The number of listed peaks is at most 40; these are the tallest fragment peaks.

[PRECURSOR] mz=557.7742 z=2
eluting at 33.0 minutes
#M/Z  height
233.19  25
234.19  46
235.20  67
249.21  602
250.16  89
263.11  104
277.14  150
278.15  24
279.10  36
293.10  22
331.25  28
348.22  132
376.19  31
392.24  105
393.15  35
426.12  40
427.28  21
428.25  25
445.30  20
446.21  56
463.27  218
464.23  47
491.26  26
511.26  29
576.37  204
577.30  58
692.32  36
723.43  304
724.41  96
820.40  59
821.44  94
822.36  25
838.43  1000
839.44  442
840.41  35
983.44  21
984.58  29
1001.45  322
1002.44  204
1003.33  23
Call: LYDFIDNSK
Confidence: 99%
Formula: C51H75N11O17
Calculated monoisotopic mass: 1113.5342 Da
Intensity explained: 87%
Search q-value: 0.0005
Ion assignments: y2 234.19; y3 348.22; y4 463.27; y5 576.37; y6 723.43; y7 838.43; y8 1001.45; b2 277.14; b3 392.24; y3-17 331.25; y4-18 445.30; y4-17 446.21; y7-18 820.40; y7-17 821.44; y8-18 983.44; a2 249.21; a4 511.26; b3 13C 393.15; y4 13C 464.23; y5 13C 577.30; y6 13C 724.41; y7-17 13C 822.36; y7 13C 839.44; y8 13C 1002.44

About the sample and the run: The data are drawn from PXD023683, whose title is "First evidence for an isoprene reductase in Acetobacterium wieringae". The sample: organism: enrichment culture (Acetobacterium wieringae and Comamonas sp.); material: cells; medium: H2/bicarbonate minimal medium; treatment: no isoprene; time: 10 days. Protein digestion was performed with trypsin. The fragmentation method was HCD, and the measurements were made on Orbitrap Fusion Lumos. The fragment scans are low resolution (about ±0.5 m/z).